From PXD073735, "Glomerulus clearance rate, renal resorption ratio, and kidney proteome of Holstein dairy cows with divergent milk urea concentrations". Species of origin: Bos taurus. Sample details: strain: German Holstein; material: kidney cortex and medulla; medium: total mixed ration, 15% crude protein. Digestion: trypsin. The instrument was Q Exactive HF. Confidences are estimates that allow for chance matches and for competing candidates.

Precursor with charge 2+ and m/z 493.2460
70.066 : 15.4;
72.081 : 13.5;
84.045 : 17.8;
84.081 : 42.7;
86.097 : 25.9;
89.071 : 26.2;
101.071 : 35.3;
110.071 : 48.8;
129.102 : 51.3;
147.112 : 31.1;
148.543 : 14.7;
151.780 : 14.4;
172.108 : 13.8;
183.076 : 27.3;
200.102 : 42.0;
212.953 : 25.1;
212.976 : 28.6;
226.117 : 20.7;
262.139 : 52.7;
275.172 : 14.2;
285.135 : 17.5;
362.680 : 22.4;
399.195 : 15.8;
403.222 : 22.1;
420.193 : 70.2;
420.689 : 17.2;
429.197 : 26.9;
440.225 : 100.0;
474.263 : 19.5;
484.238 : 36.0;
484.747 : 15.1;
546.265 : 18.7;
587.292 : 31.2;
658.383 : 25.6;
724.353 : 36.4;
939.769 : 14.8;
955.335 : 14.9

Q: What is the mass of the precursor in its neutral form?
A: Neutral mass = 2 × (m/z − 1.00728) = 984.477 Da.

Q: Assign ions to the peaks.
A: imm. P (70.07), imm. K-17 (84.08), imm. H (110.07), y1-18 (129.10), y1 (147.11), y2 (262.14), int FH (285.14), b6(2+) (362.68), y3 (399.20), b7(2+) (420.19), b4 (440.23), prec-18(2+) (484.24), y4 (546.27), b5 (587.29), b6 (724.35)

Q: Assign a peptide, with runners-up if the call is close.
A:
- RAPDFHDK - 0.98

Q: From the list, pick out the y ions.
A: y1, y2, y3 and y4.